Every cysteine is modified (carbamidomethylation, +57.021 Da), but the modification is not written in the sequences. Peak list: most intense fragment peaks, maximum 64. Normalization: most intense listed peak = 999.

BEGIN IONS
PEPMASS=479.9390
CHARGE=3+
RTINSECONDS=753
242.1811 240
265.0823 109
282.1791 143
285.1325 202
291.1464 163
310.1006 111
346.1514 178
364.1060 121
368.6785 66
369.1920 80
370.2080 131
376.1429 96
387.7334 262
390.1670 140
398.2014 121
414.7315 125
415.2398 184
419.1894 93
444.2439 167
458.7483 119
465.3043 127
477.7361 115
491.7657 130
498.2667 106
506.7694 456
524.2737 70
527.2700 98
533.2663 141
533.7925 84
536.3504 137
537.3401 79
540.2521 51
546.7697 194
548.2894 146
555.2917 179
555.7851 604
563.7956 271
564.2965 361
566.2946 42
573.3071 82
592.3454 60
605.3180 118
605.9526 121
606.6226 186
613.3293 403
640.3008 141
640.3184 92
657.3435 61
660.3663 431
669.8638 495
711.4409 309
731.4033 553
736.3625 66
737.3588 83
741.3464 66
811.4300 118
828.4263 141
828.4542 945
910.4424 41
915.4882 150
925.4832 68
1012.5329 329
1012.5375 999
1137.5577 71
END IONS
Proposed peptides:
* VLVNPSPALKEDR | 0.99
Mods: none | Molecular formula: C63H108N18O20 | Theoretical neutral mass: 1436.7987 Da | Backbone bonds with an ion: 8 of 12 | Protein match: HAD-superfamily subfamily IB hydrolase, TIGR01490 (Amuc_0436, B2UNG2) | Location: 201-213 | Species: Akkermansia muciniphila | Observed mass: 1436.795 Da | Order not fixed by the main ion series: V1-L2, L9-K10, E11-R13
Ion assignments:
- 1012.54: y9
- 828.45: y7
- 731.40: y6
- 506.77: y9++
- 660.37: y5
- 613.33: y11++
- 564.30: y10++ M+1
- 563.80: y10++
- 915.49: y8
- 282.18: PAL internal
- 414.73: y7++
- 398.20: VNPS internal
- 811.43: y7-NH3
- 419.19: y3
- 592.35: b6-H2O

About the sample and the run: Sampled organism(s): Akkermansia muciniphila ATCC BAA-835. Experimental condition: strain: ATCC BAA-835; treatment: monoculture; medium: BHI base medium; material: cell pellet; time: 24 h. Protease: trypsin. Which instrument? timsTOF Pro.